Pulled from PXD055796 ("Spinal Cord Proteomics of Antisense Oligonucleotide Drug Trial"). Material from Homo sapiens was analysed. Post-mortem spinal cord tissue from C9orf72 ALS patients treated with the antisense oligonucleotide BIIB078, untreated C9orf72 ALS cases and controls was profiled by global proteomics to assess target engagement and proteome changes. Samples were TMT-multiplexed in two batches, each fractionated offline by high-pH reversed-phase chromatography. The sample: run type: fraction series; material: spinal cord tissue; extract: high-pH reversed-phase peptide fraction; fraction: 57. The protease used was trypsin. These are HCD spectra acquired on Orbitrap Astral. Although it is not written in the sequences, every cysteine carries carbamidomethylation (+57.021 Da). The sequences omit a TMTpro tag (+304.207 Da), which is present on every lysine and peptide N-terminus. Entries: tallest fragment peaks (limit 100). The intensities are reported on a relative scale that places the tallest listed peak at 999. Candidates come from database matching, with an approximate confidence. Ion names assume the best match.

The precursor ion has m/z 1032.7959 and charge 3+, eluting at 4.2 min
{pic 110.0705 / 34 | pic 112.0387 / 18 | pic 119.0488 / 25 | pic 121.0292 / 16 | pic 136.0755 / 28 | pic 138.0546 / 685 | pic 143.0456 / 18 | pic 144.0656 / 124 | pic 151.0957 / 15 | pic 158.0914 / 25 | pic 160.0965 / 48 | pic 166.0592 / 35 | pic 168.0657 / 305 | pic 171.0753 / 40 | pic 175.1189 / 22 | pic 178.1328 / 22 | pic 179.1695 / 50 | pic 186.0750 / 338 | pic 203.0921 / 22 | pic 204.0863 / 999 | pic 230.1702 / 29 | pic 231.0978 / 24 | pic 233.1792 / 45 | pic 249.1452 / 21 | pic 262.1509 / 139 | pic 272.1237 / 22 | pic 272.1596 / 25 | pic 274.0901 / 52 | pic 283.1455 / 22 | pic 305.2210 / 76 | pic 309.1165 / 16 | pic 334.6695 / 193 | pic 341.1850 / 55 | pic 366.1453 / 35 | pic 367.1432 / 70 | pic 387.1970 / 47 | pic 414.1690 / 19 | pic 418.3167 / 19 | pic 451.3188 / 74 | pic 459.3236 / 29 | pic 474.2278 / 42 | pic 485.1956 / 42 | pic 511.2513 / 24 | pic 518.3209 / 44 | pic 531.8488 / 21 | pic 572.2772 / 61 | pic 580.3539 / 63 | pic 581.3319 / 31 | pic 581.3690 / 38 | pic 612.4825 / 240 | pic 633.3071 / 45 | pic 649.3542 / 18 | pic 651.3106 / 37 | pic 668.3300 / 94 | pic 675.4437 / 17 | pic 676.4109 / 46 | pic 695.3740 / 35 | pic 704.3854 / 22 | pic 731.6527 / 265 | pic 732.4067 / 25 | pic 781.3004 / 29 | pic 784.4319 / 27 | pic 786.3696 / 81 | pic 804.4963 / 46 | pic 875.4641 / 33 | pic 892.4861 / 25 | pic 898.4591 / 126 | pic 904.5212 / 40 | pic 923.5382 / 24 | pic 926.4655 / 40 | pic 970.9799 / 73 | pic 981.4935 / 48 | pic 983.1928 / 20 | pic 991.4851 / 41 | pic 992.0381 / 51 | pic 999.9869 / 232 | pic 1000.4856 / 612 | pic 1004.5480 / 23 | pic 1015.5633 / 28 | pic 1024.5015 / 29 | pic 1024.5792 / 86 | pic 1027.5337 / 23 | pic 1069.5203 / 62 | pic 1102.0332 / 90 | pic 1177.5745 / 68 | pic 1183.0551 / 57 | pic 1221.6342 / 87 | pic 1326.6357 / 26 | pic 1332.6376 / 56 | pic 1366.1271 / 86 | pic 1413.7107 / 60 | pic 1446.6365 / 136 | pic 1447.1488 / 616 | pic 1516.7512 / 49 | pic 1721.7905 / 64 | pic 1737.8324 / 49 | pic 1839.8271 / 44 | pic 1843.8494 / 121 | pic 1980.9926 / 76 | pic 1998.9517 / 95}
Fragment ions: {"175.1189": "y1", "262.1509": "y2", "474.2278": "y4", "668.3300": "y6", "334.6695": "y6(2+)", "581.3319": "b2", "695.3740": "b3", "981.4935": "b6", "158.0914": "y1-17", "651.3106": "y6-17", "1516.7512": "b11-18", "138.0546": "HexNAc fragment oxonium", "144.0656": "HexNAc fragment oxonium", "168.0657": "HexNAc-2H2O oxonium", "186.0750": "HexNAc-H2O oxonium", "204.0863": "HexNAc oxonium", "366.1453": "HexHexNAc oxonium", "898.4591": "Y0(2+)", "999.9869": "Y1(2+)", "1998.9517": "Y1", "1000.4856": "Y1(2+) iso1"}
Peptide: FEN[+1298.4760]QTGFPPPDSR picked at isotope +2 (0.90)
Chemical formula: C124[13C]7H201N23[15N]2O60
Theoretical neutral mass: 3093.3621 Da
Explained intensity: 49%
Backbone bonds with an ion: 7 of 12
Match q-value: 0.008
Residues the ladder does not order: F1-E2, Q4-G6, P10-D11